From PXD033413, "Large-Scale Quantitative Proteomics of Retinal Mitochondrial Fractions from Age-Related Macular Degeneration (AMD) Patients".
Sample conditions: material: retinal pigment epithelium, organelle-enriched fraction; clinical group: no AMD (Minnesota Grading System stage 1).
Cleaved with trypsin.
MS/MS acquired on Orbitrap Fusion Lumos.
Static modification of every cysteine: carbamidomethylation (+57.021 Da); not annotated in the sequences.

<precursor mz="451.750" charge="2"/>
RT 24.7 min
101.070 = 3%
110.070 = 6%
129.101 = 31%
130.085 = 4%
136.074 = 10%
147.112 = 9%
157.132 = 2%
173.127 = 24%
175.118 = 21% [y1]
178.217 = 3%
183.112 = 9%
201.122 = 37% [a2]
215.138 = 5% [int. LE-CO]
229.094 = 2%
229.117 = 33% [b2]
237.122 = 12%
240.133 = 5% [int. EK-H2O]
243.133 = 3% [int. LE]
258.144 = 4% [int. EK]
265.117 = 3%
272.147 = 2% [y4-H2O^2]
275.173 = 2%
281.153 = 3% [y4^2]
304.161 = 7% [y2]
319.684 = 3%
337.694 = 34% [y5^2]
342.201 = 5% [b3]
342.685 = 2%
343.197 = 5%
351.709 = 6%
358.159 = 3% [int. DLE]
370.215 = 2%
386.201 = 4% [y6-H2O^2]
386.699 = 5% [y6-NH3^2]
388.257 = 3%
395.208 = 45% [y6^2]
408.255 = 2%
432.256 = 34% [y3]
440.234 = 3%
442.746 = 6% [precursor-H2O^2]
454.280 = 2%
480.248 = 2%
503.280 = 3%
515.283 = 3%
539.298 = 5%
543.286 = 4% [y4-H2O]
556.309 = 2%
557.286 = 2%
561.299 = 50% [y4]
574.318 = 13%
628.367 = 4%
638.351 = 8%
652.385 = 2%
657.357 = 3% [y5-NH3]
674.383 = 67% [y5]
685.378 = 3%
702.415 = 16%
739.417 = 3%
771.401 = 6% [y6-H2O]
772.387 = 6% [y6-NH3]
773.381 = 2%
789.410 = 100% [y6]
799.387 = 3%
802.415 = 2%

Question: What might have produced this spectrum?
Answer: IDLEKER
ID confidence: 0.98